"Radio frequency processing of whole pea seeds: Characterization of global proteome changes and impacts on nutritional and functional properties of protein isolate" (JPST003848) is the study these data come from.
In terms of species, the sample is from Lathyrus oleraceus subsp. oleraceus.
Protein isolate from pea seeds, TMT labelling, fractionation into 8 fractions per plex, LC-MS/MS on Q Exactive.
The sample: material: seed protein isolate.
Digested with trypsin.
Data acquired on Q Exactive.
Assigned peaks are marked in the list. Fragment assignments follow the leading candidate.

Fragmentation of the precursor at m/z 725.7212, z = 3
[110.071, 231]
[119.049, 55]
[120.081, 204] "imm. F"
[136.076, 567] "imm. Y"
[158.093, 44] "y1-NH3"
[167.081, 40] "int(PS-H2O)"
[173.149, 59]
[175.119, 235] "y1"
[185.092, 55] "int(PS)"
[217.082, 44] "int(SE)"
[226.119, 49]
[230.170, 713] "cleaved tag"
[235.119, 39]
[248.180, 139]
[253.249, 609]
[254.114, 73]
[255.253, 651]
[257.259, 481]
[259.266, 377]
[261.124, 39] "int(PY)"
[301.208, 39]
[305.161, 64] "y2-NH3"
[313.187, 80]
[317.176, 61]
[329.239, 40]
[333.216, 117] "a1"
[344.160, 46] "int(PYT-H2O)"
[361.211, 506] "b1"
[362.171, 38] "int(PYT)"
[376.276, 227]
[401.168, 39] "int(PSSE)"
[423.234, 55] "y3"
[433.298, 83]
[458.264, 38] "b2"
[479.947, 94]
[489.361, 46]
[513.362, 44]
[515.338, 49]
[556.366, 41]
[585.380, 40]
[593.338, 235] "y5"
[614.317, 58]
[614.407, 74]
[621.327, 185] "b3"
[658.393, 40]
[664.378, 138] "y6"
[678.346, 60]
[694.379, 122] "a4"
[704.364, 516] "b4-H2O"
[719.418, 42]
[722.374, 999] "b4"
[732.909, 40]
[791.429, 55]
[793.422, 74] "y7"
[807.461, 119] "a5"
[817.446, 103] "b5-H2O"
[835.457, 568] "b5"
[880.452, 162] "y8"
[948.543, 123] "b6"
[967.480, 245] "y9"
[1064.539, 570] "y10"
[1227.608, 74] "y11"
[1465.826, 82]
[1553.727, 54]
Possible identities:
1. [TMT6plex]-MPYTILYPSSEAGLTFR, near certain
Mods: a TMT 6/10/11-plex tag on the N-terminus | Elemental formula: C98[13C]4H156N21[15N]O28S | Precursor error: +6.1 ppm | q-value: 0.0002 | Order taken from the database: G13-L14, T15-F16